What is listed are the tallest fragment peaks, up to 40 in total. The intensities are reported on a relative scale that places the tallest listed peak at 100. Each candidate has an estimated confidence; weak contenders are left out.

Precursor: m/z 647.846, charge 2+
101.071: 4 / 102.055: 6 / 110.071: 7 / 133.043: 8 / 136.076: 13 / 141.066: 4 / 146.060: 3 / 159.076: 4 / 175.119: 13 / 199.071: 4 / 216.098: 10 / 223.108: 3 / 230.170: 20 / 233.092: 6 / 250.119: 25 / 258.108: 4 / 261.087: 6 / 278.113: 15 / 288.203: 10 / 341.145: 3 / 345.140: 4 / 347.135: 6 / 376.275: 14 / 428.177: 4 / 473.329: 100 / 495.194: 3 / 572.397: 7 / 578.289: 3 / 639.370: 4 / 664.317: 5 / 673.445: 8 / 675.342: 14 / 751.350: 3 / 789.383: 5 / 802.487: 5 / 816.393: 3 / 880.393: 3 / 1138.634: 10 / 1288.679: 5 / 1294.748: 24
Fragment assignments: 376.28 [y1 +K[+229.1629]]; 473.33 [y2 +P]; 572.40 [y3 +V]; 673.45 [y4 +T]; 802.49 [y5 +E]; 278.11 [b2 +NY]; 261.09 [b2-17]; 347.14 [b3-18]; 250.12 [a2]; 216.10 [internal-SQ]; 258.11 [internal-QE]; 345.14 [internal-SQE]; 101.07 [immonium Q]; 102.06 [immonium E]; 136.08 [immonium Y]; 230.17 [intact tag]
Assignment: NYSQETVPK[+229.1629] (99%)
PTMs: a TMT 6/10/11-plex tag on K9 | Backbone bonds with an ion: 6 of 8 | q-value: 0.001 | From protein: Sickle tail protein homolog (KIAA1217, Q5T5P2) | Position in protein: 1257-1265 | Protein's organism: Homo sapiens | Measured neutral mass: 1293.677 Da

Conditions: Origin (species): Homo sapiens. The sample: material: esophageal biopsy; multiplexed: Barrett's esophagus, paired adjacent normal and non-Barrett's control biopsies. Digestion was done with trypsin. The instrument in this experiment was Q Exactive HF-X. The software merged each recognised isotope cluster into one peak at charge 1.